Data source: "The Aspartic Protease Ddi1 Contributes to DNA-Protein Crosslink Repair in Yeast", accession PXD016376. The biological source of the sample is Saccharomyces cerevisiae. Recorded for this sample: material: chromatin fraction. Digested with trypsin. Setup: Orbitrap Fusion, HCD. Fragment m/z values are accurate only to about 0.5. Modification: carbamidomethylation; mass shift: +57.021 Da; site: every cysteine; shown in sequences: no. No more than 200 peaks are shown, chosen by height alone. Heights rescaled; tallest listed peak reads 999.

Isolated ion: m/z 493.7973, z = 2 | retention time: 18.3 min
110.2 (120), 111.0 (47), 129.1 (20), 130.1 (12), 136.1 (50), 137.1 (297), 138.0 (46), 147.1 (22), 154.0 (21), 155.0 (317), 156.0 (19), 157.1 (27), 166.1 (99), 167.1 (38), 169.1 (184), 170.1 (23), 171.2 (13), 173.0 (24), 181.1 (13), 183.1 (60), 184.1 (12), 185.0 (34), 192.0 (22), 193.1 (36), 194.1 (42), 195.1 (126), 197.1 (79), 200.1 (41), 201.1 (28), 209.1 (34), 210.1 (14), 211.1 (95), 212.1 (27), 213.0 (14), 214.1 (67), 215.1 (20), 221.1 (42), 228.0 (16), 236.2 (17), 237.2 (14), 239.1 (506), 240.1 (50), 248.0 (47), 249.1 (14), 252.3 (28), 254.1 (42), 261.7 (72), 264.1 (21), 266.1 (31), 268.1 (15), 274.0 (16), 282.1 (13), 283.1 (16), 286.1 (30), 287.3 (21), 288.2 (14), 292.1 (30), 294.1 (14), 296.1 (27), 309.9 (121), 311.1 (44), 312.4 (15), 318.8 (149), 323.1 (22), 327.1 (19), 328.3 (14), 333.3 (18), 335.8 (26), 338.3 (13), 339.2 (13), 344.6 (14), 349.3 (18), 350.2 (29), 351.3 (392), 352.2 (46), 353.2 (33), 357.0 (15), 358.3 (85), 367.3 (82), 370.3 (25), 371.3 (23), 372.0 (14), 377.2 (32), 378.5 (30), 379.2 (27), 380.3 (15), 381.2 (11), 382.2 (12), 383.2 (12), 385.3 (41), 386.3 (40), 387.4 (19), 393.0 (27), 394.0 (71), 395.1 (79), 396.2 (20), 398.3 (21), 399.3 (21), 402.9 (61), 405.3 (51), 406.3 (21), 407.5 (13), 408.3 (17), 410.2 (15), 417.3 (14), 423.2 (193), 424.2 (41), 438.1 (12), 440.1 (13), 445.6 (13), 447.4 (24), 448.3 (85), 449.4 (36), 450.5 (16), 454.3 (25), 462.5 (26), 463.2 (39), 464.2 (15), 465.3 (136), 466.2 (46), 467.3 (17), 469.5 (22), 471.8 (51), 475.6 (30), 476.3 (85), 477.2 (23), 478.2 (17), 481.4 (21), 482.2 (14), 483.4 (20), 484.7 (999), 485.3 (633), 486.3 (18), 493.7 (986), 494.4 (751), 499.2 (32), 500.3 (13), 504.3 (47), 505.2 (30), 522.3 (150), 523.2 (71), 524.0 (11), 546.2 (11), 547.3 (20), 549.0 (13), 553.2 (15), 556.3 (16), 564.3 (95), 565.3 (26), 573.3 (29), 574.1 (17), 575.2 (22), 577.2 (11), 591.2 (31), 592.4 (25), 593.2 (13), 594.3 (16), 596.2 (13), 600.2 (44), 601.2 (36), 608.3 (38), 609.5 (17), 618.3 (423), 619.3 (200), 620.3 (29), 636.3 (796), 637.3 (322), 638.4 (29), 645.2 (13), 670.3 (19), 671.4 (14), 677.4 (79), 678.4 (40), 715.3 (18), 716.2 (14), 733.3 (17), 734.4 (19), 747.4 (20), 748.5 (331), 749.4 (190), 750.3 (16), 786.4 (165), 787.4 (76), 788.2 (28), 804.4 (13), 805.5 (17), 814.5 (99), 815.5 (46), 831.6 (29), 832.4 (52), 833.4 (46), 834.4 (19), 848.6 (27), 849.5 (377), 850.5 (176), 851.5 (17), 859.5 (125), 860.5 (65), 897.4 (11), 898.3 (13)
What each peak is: y1 (155.0), y2 (254.1), y3 (351.3), y4 (465.3), y5 (564.3), y6 (677.4), y7 (748.5), y8 (849.5), b2 (239.1), b4 (423.2), b5 (522.3), b6 (636.3), b6^2 (318.8), b7^2 (367.3), b8 (832.4), y1-H2O (137.1), y4-NH3 (448.3), y5-NH3 (547.3), b2-H2O (221.1), b3-H2O (292.1), b5-H2O (504.3), b6-H2O (618.3), b8-H2O (814.5), a2 (211.1), prec-H2O^2 (484.7), y3 M+1 (352.2), b4 M+1 (424.2), y4 M+1 (466.2), b5 M+1 (523.2), y5 M+1 (565.3), b6 M+1 (637.3), y6 M+1 (678.4), y7 M+1 (749.4), y8 M+1 (850.5)
Top hit: HTAIVNPVK(+8.01)
Confidence in the match: very high
Calculated mass: 985.5800 Da; Explained intensity: 47%; Backbone bonds with an ion: 8 of 8; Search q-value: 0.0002; Protein: Glutamate--tRNA ligase, cytoplasmic (GUS1, P46655); Species: Saccharomyces cerevisiae; Observed mass: 985.580 Da; Order not shown by the fragments: none